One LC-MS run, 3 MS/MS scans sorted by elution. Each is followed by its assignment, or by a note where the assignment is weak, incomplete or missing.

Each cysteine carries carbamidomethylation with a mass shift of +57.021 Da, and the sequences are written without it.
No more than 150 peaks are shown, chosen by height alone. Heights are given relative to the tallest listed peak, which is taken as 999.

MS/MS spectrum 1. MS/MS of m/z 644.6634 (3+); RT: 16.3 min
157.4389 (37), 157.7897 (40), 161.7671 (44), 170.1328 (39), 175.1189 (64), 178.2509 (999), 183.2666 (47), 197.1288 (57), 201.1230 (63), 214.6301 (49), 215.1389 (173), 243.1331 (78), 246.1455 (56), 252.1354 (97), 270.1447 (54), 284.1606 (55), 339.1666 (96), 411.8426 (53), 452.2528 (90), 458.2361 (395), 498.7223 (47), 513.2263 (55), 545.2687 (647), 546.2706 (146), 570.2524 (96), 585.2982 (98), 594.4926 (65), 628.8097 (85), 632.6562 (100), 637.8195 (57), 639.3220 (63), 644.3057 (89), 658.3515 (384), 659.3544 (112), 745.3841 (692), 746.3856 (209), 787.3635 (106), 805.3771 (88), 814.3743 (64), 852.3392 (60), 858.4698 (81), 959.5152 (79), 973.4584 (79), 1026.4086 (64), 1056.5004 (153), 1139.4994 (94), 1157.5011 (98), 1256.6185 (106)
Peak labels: y1 175.1189, y4 458.2361, y5 545.2687, y6 658.3515, y7 745.3841, y8 858.4698, y9 959.5152, b2 243.1331, b7 805.3771, b9 973.4584, b7-H2O 787.3635, b10-H2O 1056.5004, b12-H2O 1256.6185, a2 215.1389, internal-LS 201.1230, internal-PAT-H2O 252.1354, internal-PAT 270.1447, y5 13C 546.2706, y6 13C 659.3544, y7 13C 746.3856
Candidates, best first: {"EIVM(ox)TQSPATLSLSPGER": 0.99}
Formula: C81H138N22O30S; Share of listed intensity explained: 58%; From protein: Immunoglobulin kappa variable 3D-7 (IGKV3D-7, A0A0C4DH55); Precursor neutral mass: 1930.968 Da; Cleavage: one end was not made by the enzyme

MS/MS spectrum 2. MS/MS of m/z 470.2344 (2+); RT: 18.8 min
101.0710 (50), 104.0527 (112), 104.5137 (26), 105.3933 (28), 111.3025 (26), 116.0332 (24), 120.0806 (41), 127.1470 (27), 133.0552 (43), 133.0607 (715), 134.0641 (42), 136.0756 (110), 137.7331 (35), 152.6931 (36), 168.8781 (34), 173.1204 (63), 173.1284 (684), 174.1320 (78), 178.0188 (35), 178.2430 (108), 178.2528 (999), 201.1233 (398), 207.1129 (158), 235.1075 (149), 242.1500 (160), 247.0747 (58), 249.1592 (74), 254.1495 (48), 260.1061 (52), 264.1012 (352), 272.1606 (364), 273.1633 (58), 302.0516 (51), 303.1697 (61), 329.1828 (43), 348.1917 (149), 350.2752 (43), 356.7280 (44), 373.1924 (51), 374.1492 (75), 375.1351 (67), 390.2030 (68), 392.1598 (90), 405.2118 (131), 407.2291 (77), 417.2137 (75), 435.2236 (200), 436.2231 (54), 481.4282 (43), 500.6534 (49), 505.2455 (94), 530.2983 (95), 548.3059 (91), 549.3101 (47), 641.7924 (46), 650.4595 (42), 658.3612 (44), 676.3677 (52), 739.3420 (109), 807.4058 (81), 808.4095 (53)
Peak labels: y1 133.0607, y2 264.1012, y3 392.1598, y4 505.2455, y6 739.3420, b2 201.1233, b3 272.1606, b4 435.2236, b5 548.3059, b6 676.3677, b7 807.4058, y1-NH3 116.0332, y2-NH3 247.0747, y3-H2O 374.1492, y3-NH3 375.1351, b3-H2O 254.1495, b4-H2O 417.2137, b5-H2O 530.2983, b6-H2O 658.3612, a2 173.1284, a4 407.2291, internal-AY-CO 207.1129, internal-AY 235.1075, internal-LQ 242.1500, internal-QM 260.1061, internal-IAY 348.1917, internal-LQM 373.1924, internal-YLQ 405.2118, Q immonium 101.0710, M immonium 104.0527, Y immonium 136.0756, y1 13C 134.0641, a2 13C 174.1320, b3 13C 273.1633, b4 13C 436.2231, b5 13C 549.3101, b7 13C 808.4095
Candidates, best first: {"SIAYLQMN": 0.99}
Formula: C41H66N10O13S; Share of listed intensity explained: 72%; From protein: Immunoglobulin heavy variable 3-49 (IGHV3-49, A0A0A0MS15); Precursor neutral mass: 938.454 Da; Cleavage: one end was not made by the enzyme

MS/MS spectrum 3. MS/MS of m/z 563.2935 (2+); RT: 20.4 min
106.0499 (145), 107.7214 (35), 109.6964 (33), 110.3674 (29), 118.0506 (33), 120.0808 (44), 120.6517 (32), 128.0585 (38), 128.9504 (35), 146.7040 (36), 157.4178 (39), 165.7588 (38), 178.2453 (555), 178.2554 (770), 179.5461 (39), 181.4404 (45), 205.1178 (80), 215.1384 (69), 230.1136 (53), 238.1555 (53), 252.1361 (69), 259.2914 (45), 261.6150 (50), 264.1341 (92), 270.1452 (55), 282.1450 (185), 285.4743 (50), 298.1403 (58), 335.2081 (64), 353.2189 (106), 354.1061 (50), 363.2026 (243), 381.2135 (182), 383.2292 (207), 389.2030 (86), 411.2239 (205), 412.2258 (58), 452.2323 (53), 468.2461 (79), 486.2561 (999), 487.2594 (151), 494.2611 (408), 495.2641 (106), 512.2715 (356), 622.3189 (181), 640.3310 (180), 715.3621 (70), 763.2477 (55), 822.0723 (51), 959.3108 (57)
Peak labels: none made
Candidates, best first: no peptide assigned
Precursor neutral mass: 1124.572 Da

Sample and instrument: Organism(s): Homo sapiens. Proteolysis: trypsin. Spectra were acquired by HCD fragmentation; the instrument was Orbitrap Fusion Lumos.